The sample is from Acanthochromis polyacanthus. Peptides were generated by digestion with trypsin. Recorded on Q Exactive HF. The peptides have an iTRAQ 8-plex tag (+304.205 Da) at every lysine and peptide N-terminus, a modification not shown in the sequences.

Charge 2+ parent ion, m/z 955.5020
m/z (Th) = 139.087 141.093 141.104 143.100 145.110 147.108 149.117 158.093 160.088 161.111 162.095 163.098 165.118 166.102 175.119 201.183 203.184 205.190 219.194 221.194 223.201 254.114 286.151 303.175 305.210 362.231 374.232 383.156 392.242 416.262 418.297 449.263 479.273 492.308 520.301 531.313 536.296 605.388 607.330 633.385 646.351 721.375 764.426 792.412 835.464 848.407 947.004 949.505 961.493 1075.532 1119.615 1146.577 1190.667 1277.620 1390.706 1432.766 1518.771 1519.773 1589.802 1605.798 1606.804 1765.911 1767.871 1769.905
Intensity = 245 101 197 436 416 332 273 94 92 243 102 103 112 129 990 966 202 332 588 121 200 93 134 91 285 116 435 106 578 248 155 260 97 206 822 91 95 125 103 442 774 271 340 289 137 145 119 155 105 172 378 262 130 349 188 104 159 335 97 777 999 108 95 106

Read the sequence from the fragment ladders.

For the precursor at m/z 955.5020 in charge state 2+, the neutral mass is 1908.989 Da.

y ladder as read from the C-terminus, with water plus a proton (19.018) as the base:
y1 175.119: +156.101 = R
y2 303.175: +128.056 = Q
y3 416.262: +113.087 = L/I
y5 646.351: +230.089 = a gap consistent with E + T, or M + V
y7 848.407: +202.056 = a gap consistent with D + S
y8 961.493: +113.086 = L/I
y9 1075.532: +114.039 = N
y10 1146.577: +71.045 = A
y11 1277.620: +131.043 = M
y12 1390.706: +113.086 = L/I
y 1518.771: +128.065 = a gap consistent with Q, or A + G
From the last y ion to the intact peptide (MH+): 391.23 = S with the terminal +304.21

b series, read from the N-terminus, starting from a proton (1.007):
b1 392.242: +391.235 = S with the terminal +304.21
b2 449.263: +57.021 = G
b3 520.301: +71.038 = A
b4 633.385: +113.084 = L/I
b5 764.426: +131.041 = M
b6 835.464: +71.038 = A
b7 949.505: +114.041 = N

Partial sequence: SGALMANL<gap 202.056><gap 230.089>LQR. L is written for L/I.

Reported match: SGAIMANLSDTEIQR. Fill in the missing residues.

Gap 202.056 -> SD (202.059)
Gap 230.089 -> TE (230.090)
Peptide mass: 1908.988 Da (calculated).

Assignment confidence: confident
Fragment matches:
158.093  y1-NH3
175.119  y1
286.151  y2-NH3
303.175  y2
305.210  tag ion
392.242  b1
416.262  y3
449.263  b2
492.308  a3
520.301  b3
605.388  a4
633.385  b4
646.351  y5
764.426  b5
835.464  b6
848.407  y7
949.505  b7
961.493  y8
1075.532  y9
1146.577  y10
1277.620  y11
1390.706  y12
1518.771  y14
1589.802  b13-H2O